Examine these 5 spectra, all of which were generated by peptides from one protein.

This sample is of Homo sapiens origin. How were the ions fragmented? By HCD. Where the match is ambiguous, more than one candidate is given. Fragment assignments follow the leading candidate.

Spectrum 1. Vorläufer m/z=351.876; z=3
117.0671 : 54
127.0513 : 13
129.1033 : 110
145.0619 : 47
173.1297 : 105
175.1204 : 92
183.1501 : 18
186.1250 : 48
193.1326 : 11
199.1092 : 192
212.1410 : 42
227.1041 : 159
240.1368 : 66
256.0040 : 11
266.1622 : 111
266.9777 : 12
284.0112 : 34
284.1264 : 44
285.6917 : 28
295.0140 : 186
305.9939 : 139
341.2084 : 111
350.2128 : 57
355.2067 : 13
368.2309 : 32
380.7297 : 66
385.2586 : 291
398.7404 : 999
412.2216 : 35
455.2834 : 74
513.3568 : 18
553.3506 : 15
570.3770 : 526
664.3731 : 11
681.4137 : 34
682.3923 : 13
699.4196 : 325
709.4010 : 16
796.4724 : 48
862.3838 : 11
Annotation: y1 +R 175.1204, y3 +PL 385.2586, y3++ 193.1326, y4 +K 513.3568, y5 +G 570.3770, y5++ 285.6917, y6 +E 699.4196, y6++ 350.2128, y7 +P 796.4724, y7++ 398.7404, y7+++ 266.1622, y8++ +I 455.2834, b2 +GS 145.0619, y3-NH3 368.2309, y5-NH3 553.3506, y6-H2O 681.4137, y6-NH3 682.3923, y6-H2O++ 341.2084, b2-H2O 127.0513, b3-H2O 240.1368, a2 117.0671, internal GK 186.1250, internal PE-CO 199.1092, internal PE 227.1041, internal PEG 284.1264, internal PEGK 412.2216
Top hit: GSIPEGKPLR 99%

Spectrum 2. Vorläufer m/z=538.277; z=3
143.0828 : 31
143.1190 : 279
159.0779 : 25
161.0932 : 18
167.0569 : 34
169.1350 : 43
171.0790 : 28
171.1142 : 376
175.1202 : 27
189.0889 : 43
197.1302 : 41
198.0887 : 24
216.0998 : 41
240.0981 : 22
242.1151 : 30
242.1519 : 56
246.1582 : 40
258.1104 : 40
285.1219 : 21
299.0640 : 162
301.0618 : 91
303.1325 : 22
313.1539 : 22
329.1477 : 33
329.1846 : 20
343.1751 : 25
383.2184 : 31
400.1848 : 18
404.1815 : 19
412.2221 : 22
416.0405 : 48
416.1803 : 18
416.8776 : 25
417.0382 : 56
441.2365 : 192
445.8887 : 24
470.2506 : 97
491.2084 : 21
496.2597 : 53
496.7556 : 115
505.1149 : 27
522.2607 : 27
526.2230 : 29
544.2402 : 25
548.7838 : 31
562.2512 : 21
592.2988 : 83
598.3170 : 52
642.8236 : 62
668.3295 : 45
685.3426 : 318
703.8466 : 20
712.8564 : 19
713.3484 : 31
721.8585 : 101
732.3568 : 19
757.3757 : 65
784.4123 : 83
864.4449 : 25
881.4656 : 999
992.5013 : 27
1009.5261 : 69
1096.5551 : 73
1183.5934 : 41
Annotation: y1 +R 175.1202, y2 +A 246.1582, y3 +H 383.2184, y4 +S 470.2506, y6 +SQ 685.3426, y6++ 343.1751, y7 +V 784.4123, y8 +P 881.4656, y8++ 441.2365, y9 +Q 1009.5261, y10 +S 1096.5551, y10++ 548.7838, y11 +S 1183.5934, y11++ 592.2988, y12++ +T 642.8236, y14++ +AS 721.8585, y15++ +A 757.3757, b2 +VA 171.1142, b3 +A 242.1519, b4 +S 329.1846, b8 732.3568, y8-NH3 864.4449, y9-NH3 992.5013, y9-H2O++ 496.2597, y9-NH3++ 496.7556, y14-H2O++ 712.8564, y14-NH3++ 713.3484, b5-H2O 412.2221, a2 143.1190, internal AA 143.0828, internal AS 159.0779, internal ST-CO 161.0932, internal PV-CO 169.1350, internal ST-H2O 171.0790, internal ST 189.0889, internal PV 197.1302, internal SQ-H2O 198.0887, internal SQ 216.0998, internal SSQ-H2O 285.1219, internal SSQ 303.1325, internal SQP 313.1539, internal SSQP 400.1848, internal TSSQ 404.1815
Top hit: VAASTSSQPVSQSHAR 99%

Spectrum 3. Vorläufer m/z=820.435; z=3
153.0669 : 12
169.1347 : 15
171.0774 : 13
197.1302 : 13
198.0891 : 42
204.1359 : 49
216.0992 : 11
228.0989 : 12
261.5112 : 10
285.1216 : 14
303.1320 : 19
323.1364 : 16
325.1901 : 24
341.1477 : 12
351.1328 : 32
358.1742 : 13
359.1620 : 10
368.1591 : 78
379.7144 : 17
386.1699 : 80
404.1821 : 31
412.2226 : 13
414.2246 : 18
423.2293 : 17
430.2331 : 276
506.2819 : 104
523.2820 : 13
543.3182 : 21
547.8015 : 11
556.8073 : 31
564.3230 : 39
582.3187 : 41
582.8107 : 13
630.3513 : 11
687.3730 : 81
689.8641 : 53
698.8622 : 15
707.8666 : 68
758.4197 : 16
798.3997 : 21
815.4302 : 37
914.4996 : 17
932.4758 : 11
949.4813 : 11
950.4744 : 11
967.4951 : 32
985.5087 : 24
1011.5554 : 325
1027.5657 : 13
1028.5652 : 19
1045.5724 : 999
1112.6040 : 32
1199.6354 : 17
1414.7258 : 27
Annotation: y2 +GK 204.1359, y4 +PE 430.2331, y5 +I 543.3182, y6 +S 630.3513, y7 +G 687.3730, y8 +Q 815.4302, y9 +V 914.4996, y10 +P 1011.5554, y10++ 506.2819, y11 +T 1112.6040, y11++ 556.8073, y12 +S 1199.6354, y15 +GSA 1414.7258, y15++ 707.8666, b1 +[+42.0106]-Q 171.0774, b9 1045.5724, y4-H2O 412.2226, y8-NH3 798.3997, y11-H2O++ 547.8015, y15-H2O++ 698.8622, b9-H2O 1027.5657, internal PV-CO 169.1347, internal PV 197.1302, internal GSA-H2O 198.0891, internal GSA 216.0992, internal GSAS 303.1320, internal PVQ 325.1901
Top hit: [+42.0106]-QVKGPTYTKGSASTPVQGSIPEGK 99%

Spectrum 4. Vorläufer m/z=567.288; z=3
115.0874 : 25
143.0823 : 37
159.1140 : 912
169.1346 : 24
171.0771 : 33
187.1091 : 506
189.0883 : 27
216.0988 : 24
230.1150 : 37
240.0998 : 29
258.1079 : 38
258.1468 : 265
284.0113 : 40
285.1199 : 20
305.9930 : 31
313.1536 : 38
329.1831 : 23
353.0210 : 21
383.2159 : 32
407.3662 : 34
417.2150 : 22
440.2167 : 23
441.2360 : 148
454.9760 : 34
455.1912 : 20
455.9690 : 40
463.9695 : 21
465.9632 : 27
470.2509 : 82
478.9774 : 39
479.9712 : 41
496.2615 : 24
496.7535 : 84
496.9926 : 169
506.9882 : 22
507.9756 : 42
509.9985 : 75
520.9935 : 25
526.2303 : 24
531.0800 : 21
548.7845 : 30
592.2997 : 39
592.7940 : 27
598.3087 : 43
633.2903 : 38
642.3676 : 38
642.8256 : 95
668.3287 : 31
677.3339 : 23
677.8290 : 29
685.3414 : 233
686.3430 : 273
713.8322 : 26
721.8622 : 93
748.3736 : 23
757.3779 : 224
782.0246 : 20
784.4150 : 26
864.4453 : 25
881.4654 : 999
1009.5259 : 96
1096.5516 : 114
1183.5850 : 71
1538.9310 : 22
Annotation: y3 +HAR 383.2159, y4 +S 470.2509, y5 +Q 598.3087, y6 +S 685.3414, y7 +V 784.4150, y8 +P 881.4654, y8++ 441.2360, y9 +Q 1009.5259, y10 +S 1096.5516, y10++ 548.7845, y11 +S 1183.5850, y11++ 592.2997, y12++ +T 642.8256, y13++ +S 686.3430, y14++ +A 721.8622, y15++ +A 757.3779, b2 +SV 187.1091, b3 +A 258.1468, b4 +A 329.1831, y8-NH3 864.4453, y9-H2O++ 496.2615, y9-NH3++ 496.7535, y13-H2O++ 677.3339, y13-NH3++ 677.8290, y15-H2O++ 748.3736, a2 159.1140, internal AA-CO 115.0874, internal AA 143.0823, internal ST-H2O 171.0771, internal ST 189.0883, internal SQ 216.0988, internal AAS 230.1150, internal SQP 313.1536
Top hit: SVAASTSSQPVSQSHAR 99%

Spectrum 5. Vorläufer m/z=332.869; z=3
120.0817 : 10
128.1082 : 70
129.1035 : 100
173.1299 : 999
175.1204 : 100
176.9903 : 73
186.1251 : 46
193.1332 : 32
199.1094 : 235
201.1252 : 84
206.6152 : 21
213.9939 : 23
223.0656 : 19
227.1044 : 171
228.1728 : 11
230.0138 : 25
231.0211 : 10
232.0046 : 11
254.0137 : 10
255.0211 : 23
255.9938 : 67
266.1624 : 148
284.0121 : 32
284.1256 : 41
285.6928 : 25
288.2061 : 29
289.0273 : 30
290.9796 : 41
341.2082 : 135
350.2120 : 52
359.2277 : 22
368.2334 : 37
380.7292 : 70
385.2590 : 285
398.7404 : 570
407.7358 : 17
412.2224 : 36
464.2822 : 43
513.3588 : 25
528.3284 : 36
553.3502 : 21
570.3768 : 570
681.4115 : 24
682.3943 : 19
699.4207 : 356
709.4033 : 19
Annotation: y1 +R 175.1204, y2 +L 288.2061, y3 +P 385.2590, y3++ 193.1332, y4 +K 513.3588, y5 +G 570.3768, y5++ 285.6928, y6 +E 699.4207, y6++ 350.2120, y7++ +P 398.7404, y7+++ 266.1624, b2 +SI 201.1252, y3-NH3 368.2334, y5-NH3 553.3502, y6-H2O 681.4115, y6-NH3 682.3943, y6-H2O++ 341.2082, a2 173.1299, internal GK 186.1251, internal PE-CO 199.1094, internal PE 227.1044, internal PEG 284.1256, internal PEGK 412.2224
Top hit: SIPEGKPLR 99%

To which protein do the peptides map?
Arf-GAP domain and FG repeat-containing protein 2 (AGFG2, O95081).

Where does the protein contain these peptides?
QVKGPTYTKGSASTPVQGSIPEGK (150-173), GSIPEGKPLR (167-176), SIPEGKPLR (168-176), SVAASTSSQPVSQSHAR (187-203), VAASTSSQPVSQSHAR (188-203).

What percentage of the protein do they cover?
44 of 481 amino acid residues (9%).